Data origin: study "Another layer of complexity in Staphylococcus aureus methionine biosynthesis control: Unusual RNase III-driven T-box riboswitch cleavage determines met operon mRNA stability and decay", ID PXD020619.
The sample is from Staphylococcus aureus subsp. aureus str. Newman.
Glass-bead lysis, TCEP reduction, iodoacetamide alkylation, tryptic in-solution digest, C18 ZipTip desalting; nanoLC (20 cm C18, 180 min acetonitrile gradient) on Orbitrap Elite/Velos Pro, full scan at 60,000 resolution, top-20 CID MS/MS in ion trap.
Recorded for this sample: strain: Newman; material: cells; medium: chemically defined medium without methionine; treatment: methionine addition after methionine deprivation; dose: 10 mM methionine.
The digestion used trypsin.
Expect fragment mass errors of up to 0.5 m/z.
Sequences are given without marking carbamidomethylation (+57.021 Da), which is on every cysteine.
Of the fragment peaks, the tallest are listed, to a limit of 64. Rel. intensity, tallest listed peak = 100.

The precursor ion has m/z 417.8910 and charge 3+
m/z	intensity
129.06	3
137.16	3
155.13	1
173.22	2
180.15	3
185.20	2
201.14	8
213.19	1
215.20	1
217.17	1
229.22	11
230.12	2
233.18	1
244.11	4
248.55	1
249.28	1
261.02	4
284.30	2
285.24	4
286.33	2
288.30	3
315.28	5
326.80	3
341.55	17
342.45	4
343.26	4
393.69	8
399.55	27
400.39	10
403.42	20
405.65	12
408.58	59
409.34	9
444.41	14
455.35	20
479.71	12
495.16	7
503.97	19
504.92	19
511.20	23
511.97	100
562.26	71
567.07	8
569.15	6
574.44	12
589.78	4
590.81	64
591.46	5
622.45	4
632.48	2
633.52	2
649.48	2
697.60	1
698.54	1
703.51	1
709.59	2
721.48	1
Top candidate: AGDVTVADTMK[Label:13C(6)15N(2)]K[Label:13C(6)15N(2)]
Match confidence: 0.99
Modifications: a heavy SILAC label on K11 and a heavy SILAC label on K12 | Chemical formula: C39[13C]12H90N10[15N]4O19S | Precursor mass error: +0.0 ppm | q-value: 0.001 | From protein: Foldase protein PrsA (prsA, A6QI23) | Location: 38-49 | Taxon: Staphylococcus aureus | Neutral mass: 1250.651 Da | Residues the ladder does not order: V6-K12
Peaks accounted for:
129.06	b2
244.11	b3
343.26	b4
444.41	b5
455.35	y8^2+
562.26	y10^2+
590.81	y11^2+